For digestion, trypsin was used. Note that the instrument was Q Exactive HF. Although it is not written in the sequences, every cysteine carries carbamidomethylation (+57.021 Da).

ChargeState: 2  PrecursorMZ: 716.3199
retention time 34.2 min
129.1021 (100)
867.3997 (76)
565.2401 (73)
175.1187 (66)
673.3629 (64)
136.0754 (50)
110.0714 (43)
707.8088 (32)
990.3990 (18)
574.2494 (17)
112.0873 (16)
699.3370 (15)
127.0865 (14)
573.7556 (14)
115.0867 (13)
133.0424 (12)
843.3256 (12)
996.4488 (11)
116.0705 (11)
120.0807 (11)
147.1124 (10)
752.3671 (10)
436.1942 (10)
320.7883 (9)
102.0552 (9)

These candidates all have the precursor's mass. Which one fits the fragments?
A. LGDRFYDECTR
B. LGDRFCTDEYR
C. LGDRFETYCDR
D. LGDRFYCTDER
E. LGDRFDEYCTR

It is A, LGDRFYDECTR. Matched b and y ions per candidate: 9 for A, 4 for B, 4 for C, 5 for D and 6 for E.

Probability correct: 99%
Fragment matches:
immonium E 102.0552
immonium R-NH3 112.0873
immonium F 120.0807
immonium C(cam) 133.0424
immonium Y 136.0754
y1 175.1187
y3 436.1942
y4 565.2401
y8^2 573.7556
parent-NH3^2 707.8088
b6 752.3671
y6 843.3256
b7 867.3997
y7 990.3990
b8 996.4488